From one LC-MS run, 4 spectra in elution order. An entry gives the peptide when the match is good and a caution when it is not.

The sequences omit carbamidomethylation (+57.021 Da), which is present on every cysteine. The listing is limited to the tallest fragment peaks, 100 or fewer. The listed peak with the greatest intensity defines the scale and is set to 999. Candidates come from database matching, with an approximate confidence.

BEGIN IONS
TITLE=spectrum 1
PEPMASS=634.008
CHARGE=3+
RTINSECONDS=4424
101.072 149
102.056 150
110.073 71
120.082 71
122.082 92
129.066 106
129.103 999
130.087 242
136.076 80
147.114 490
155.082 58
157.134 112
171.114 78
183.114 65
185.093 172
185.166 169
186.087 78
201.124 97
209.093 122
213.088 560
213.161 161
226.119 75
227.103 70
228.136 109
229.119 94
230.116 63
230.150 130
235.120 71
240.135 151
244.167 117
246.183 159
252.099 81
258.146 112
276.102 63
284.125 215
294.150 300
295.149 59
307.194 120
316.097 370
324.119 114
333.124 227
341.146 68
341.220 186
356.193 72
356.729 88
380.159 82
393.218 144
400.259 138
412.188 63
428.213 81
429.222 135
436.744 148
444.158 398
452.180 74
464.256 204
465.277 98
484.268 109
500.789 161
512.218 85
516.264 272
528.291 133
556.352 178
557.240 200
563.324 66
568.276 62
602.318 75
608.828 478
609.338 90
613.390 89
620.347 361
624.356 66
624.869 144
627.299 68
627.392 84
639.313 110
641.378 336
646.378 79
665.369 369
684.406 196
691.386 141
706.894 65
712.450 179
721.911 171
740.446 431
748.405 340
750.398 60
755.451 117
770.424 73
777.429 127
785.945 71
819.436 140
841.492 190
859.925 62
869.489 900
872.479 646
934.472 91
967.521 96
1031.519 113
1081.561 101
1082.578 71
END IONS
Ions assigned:
m/z 147.114: y1+ +K
m/z 294.150: y2+ +M[Oxidation]
m/z 393.218: y3+ +V
m/z 464.256: y4+ +A
m/z 563.324: y5+ +V
m/z 620.347: y6+ +G
m/z 691.386: y7+ +A
m/z 748.405: y8+ +G
m/z 819.436: y9+ +A
m/z 934.472: y10+ +D
m/z 1031.519: y11+ +P
m/z 516.264: y11++
m/z 429.222: b4+
m/z 528.291: b5+ +V
m/z 641.378: b6+ +L
m/z 740.446: b7+ +V
m/z 869.489: b8+ +E
m/z 1081.561: b10+ +PD
m/z 129.103: y1-H2O+
m/z 130.087: y1-NH3+
m/z 230.150: y2-CH4SO+
m/z 400.259: y4-CH4SO+
m/z 556.352: y6-CH4SO+
m/z 684.406: y8-CH4SO+
m/z 967.521: y11-CH4SO+
m/z 484.268: y11-CH4SO++
m/z 624.356: b6-NH3+
m/z 712.450: a7+
m/z 841.492: a8+
m/z 186.087: internal-GAG
m/z 228.136: internal-AGV
m/z 284.125: internal-PDA
m/z 341.146: internal-PDAG
m/z 412.188: internal-PDAGA
m/z 101.072: imm Q
m/z 102.056: imm E
Peptide call: GSQRVLVEPDAGAGVAVM[Oxidation]K (confident)
Calculated monoisotopic mass: 1898.9884 Da | Backbone bonds with an ion: 15 of 18 | From protein: Enoyl-CoA delta isomerase 1, mitochondrial (ECI1, P42126)

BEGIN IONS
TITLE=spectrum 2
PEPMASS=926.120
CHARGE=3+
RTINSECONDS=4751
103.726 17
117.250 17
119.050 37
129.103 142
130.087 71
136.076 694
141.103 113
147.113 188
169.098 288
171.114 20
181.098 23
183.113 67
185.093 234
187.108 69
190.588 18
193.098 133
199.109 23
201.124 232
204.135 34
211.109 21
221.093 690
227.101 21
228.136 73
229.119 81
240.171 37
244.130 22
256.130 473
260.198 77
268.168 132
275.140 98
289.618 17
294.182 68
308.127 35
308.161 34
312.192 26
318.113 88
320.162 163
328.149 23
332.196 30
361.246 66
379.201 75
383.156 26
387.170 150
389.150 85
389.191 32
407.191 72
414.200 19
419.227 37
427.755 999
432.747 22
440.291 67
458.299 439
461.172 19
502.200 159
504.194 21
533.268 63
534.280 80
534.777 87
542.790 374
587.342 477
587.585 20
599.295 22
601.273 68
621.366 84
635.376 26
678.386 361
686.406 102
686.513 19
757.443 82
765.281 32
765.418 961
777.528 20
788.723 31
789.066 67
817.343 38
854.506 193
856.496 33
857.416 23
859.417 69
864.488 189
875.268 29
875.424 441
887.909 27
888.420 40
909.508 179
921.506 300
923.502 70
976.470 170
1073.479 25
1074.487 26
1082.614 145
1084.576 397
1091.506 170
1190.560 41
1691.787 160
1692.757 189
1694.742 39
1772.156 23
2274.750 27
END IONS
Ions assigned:
m/z 147.113: y1+ +K
m/z 260.198: y2+ +L
m/z 361.246: y3+ +T
m/z 458.299: y4+ +P
m/z 621.366: y5+ +Y
m/z 678.386: y6+ +G
m/z 765.418: y7+ +S
m/z 864.488: y8+ +V
m/z 432.747: y8++
m/z 921.506: y9+ +G
m/z 1084.576: y10+ +Y
m/z 542.790: y10++
m/z 888.420: y24+++
m/z 129.103: y1-H2O+
m/z 130.087: y1-NH3+
m/z 440.291: y4-H2O+
m/z 534.280: y10-NH3++
m/z 244.130: internal-GVS
m/z 294.182: internal-PTL-H2O
m/z 308.127: internal-SGY
m/z 312.192: internal-PTL
m/z 320.162: internal-YGV
m/z 407.191: internal-YGVS
m/z 136.076: imm Y
m/z 534.777: y10-NH3++ isotope
Peptide call: LAKVDCTANTN[Deamidated]TCNKYGVSGYPTLK (unlikely); LAKVDCTANTNTCN[Deamidated]KYGVSGYPTLK (unlikely); LAKVDCTAN[Deamidated]TNTCNKYGVSGYPTLK (unlikely)
From protein: Protein disulfide-isomerase A3 (PDIA3, P30101)

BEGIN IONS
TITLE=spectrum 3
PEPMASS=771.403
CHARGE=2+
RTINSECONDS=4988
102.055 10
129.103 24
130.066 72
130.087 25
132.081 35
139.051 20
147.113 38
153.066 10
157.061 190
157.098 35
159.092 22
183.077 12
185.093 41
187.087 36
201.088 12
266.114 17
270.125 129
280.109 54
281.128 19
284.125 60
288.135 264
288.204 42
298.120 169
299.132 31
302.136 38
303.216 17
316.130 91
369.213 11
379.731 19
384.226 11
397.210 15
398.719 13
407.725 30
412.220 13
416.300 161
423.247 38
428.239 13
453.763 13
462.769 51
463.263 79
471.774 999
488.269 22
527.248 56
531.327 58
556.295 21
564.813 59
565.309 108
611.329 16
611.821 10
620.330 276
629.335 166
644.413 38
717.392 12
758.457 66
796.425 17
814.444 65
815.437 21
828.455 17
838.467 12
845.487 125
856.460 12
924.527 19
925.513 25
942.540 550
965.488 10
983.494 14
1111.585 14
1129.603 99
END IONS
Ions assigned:
m/z 147.113: y1+ +K
m/z 303.216: y2+ +R
m/z 416.300: y3+ +L
m/z 531.327: y4+ +D
m/z 644.413: y5+ +L
m/z 758.457: y6+ +N
m/z 379.731: y6++
m/z 845.487: y7+ +S
m/z 423.247: y7++
m/z 942.540: y8+ +P
m/z 471.774: y8++
m/z 564.813: y9++ +W
m/z 629.335: y10++ +E
m/z 157.061: b1+ +[Acetyl]-N
m/z 129.103: y1-H2O+
m/z 130.087: y1-NH3+
m/z 828.455: y7-NH3+
m/z 924.527: y8-H2O+
m/z 925.513: y8-NH3+
m/z 462.769: y8-H2O++
m/z 463.263: y8-NH3++
m/z 1111.585: y9-NH3+
m/z 556.295: y9-NH3++
m/z 620.330: y10-H2O++
m/z 157.098: internal-PS-CO
m/z 185.093: internal-PS
m/z 288.135: internal-EW-CO
m/z 298.120: internal-EW-H2O
m/z 316.130: internal-EW
m/z 412.220: internal-PSNL
m/z 527.248: internal-PSNLD
m/z 102.055: imm E
m/z 159.092: imm W
Peptide call: [Acetyl]-NKEWPSNLDLRK (probable)
Calculated monoisotopic mass: 1540.7998 Da | Backbone bonds with an ion: 11 of 11 | From protein: Carbamoyl-phosphate synthase [ammonia], mitochondrial (CPS1, P31327)

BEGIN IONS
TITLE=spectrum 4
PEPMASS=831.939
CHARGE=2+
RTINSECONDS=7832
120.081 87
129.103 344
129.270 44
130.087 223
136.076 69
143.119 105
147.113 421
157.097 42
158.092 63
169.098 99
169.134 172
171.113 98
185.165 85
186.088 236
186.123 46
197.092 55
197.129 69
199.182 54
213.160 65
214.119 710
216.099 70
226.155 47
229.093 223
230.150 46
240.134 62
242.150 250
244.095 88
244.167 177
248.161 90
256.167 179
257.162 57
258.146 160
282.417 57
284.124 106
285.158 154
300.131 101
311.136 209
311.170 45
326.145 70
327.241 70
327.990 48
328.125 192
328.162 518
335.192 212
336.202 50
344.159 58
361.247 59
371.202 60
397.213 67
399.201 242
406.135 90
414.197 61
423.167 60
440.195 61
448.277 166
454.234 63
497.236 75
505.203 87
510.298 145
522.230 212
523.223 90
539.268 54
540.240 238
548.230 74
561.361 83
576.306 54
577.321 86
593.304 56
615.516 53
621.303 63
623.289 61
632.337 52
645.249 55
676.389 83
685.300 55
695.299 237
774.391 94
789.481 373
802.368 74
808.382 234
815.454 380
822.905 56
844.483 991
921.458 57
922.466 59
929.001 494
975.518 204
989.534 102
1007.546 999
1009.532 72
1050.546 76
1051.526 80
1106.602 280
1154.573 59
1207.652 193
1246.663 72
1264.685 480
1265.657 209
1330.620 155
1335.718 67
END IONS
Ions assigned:
m/z 147.113: y1+ +K
m/z 248.161: y2+ +T
m/z 335.192: y3+ +S
m/z 448.277: y4+ +L
m/z 561.361: y5+ +L
m/z 676.389: y6+ +D
m/z 844.483: y8+ +PA
m/z 1007.546: y9+ +Y
m/z 1106.602: y10+ +V
m/z 1207.652: y11+ +T
m/z 1264.685: y12+ +G
m/z 1335.718: y13+ +A
m/z 214.119: b2+ +VN
m/z 328.162: b3+ +N
m/z 399.201: b4+ +A
m/z 129.103: y1-H2O+
m/z 130.087: y1-NH3+
m/z 230.150: y2-H2O+
m/z 989.534: y9-H2O+
m/z 1246.663: y12-H2O+
m/z 197.092: b2-NH3+
m/z 311.136: b3-NH3+
m/z 540.240: b6-NH3+
m/z 802.368: b8-NH3+
m/z 186.123: a2+
m/z 371.202: a4+
m/z 158.092: internal-NA-CO
m/z 169.098: internal-PA
m/z 186.088: internal-NA
m/z 229.093: internal-NN
m/z 240.134: internal-GTV-H2O
m/z 258.146: internal-GTV
m/z 284.124: internal-PAD
m/z 300.131: internal-NNA
m/z 344.159: internal-NAGT
m/z 136.076: imm Y
Peptide call: VNNAGTVYPADLLSTK (confident)
Calculated monoisotopic mass: 1661.8625 Da | Backbone bonds with an ion: 13 of 15 | From protein: 17-beta-hydroxysteroid dehydrogenase 13 (HSD17B13, Q7Z5P4)

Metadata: The origin of the sample is Homo sapiens. The sample: method: Q Exactive, LC-MS/MS. Fragmented by HCD.